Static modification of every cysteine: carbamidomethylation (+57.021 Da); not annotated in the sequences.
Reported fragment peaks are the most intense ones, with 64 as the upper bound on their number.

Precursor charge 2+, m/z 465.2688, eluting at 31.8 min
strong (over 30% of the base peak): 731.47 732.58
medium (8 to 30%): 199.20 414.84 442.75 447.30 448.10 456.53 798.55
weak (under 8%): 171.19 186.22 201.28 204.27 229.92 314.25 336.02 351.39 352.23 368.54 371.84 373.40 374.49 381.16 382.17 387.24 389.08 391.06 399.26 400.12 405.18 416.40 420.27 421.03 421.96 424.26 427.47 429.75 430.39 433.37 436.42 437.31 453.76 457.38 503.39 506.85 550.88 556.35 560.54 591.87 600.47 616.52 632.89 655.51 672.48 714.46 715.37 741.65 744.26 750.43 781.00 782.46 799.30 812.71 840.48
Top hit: VVDLENKL
Certainty: secure
Modified residues: none
Elemental formula: C41H72N10O14
Precursor error: +0.1 ppm
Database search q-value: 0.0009
Order not fixed by the main ion series: N6-K7
Explained peaks:
mz,ion
171.19,a2+
199.20,b2+
314.25,b3+
427.47,b4+
456.53,prec-H2O++
503.39,y4+
556.35,b5+
616.52,y5+
714.46,y6-NH3+
731.47,y6+
732.58,y6+ isotope
798.55,b7+

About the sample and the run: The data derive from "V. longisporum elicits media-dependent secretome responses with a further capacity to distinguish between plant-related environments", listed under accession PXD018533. Sample species: Verticillium longisporum. The sample: strain: Vl43; material: culture supernatant (exoproteome); medium: simulated xylem medium; time: 4 days in test medium after 4 days pre-culture. Proteolysis: trypsin. Mass spectrometer LTQ Orbitrap Velos, fragmentation CID. Fragments were measured at unit resolution, so match them within 0.5 m/z.